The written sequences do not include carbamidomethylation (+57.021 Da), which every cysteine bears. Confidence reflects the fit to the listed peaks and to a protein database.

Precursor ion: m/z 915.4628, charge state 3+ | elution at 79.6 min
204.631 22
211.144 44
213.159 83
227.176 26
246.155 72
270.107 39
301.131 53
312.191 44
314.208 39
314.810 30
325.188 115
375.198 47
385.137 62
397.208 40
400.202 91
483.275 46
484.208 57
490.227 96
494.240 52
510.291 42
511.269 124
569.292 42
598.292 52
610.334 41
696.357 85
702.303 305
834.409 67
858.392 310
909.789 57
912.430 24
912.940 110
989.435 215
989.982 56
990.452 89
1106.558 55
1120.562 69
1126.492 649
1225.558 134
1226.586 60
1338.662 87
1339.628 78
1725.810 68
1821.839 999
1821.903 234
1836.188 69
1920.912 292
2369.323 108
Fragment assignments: 246.155 [y(2) +AR], 375.198 [y(3) +E], 490.227 [y(4) +D], 702.303 [y(6) +PD], 858.392 [y(8) +GV], 989.435 [y(9) +M], 1126.492 [y(10) +H], 1225.558 [y(11) +V], 1821.839 [y(17)], 1920.912 [y(18) +V], 213.159 [b(2) +VI], 314.208 [b(3) +T], 909.789 [precursor-17^3], 211.144 [int(PI)], 270.107 [int(PGD)], 301.131 [int(NW)], 312.191 [int(ITP)], 325.188 [int(PIN)], 385.137 [int(PGDD)], 511.269 [int(PINW)], 610.334 [int(PINWV)]
Sequences that fit:
* VITPINWVPGDDVLVHMGVPDDEAR [firm, 99%]
Modifications: none | Elemental formula: C122H190N32O38S | Calculated monoisotopic mass: 2743.3640 Da | Mass error: +1.0 ppm | Bonds covered: 12 of 24 | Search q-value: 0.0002 | Residues whose order the peaks leave open: V1-I2, P4-W7, P9-L14, G18-V19, P20-D21, A24-R25

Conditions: Sample organism: Candida albicans. Conditions of this sample: strain: T0; genotype: wild type; material: cells; medium: YPD; time: exponential phase (OD 1.0-1.5). The enzyme used for digestion was trypsin. These spectra were measured on Q Exactive.